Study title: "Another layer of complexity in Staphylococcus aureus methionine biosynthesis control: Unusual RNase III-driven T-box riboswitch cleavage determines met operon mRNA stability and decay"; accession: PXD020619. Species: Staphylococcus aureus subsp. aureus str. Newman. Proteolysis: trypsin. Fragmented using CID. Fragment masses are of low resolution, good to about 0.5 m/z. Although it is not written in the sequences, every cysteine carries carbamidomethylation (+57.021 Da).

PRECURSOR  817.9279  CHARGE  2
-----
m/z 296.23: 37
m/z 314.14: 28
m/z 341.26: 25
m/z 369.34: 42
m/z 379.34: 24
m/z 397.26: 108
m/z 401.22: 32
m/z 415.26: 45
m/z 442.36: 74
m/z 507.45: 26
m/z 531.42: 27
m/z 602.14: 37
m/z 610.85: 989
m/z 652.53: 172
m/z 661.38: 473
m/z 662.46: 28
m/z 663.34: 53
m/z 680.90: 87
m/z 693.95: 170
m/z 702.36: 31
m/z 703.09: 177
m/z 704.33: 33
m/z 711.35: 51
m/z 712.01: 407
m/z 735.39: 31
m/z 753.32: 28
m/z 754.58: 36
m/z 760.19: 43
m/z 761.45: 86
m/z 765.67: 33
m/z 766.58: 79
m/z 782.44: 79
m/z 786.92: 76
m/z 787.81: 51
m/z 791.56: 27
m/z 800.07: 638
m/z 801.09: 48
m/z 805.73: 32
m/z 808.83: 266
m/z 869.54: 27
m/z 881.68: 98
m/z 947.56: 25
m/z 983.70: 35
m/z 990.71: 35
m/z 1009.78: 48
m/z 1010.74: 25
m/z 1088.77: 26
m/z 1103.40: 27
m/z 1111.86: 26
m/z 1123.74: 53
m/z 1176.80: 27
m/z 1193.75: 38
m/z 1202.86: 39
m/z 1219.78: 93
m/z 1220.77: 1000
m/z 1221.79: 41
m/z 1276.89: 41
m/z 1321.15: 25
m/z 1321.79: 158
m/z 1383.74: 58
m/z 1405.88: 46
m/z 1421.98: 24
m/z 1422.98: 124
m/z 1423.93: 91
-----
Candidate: IVTTPNQDNPLTEGK[Label:13C(6)15N(2)]
Match probability: 70%
Close rivals: IVTTPNQDNPITEGK[Label:13C(6)15N(2)], probability 30%
The sequence fits with Ile and with Leu.
Observed mass: 1633.841 Da
Labelled peaks, assuming the first:
341.26: y3
397.26: b4-H2O
415.26: b4
442.36: y4
610.85: y11^2
652.53: y6
661.38: y12^2
703.09: y13-H2O^2
712.01: y13^2
754.58: b7
761.45: y14^2
766.58: y7
808.83: precursor-H2O^2
869.54: b8
881.68: y8
983.70: b9
1009.78: y9
1010.74: y9+i
1123.74: y10
1176.80: b11-NH3
1193.75: b11
1220.77: y11
1221.79: y11+i
1276.89: b12-H2O
1321.79: y12
1422.98: y13